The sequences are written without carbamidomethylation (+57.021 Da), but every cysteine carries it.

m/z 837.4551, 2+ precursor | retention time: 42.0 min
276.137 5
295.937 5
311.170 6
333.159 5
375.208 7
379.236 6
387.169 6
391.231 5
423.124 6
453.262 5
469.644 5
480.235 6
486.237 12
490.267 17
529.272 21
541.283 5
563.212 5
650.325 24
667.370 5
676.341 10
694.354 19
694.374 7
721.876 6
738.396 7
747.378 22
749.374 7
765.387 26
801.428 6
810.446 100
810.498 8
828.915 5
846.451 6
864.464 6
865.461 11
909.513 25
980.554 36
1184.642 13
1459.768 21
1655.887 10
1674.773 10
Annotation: [(490.267, "b4"), (529.272, "b5-H2O"), (676.341, "b6-H2O"), (694.354, "b6"), (721.876, "y14-NH3(2+)"), (747.378, "b7-H2O"), (765.387, "b7"), (810.446, "y8"), (846.451, "b8-H2O"), (864.464, "b8"), (909.513, "y9"), (980.554, "y10"), (1184.642, "y12"), (1459.768, "y14")]
Putative IDs:
#1 TIFQGFAVPSTGPVPR	90%
Formula: C78H120N20O21
Mass error: +1.2 ppm
Explained intensity: 63%
Backbone bonds with an ion: 5 of 15
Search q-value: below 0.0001
Protein match: Peptide peptide ABC transporter, periplasmic peptide-binding protein (BruAb2_0446, Q578R4)
Organism: Brucella abortus

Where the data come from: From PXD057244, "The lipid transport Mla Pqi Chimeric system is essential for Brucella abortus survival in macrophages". Biological source: Brucella abortus. Experimental condition: material: cell lysate; extract: Strep-tag affinity pull-down of MpcA (MagStrep XT beads). The digestion used trypsin. Mass spectrometer used: timsTOF Pro.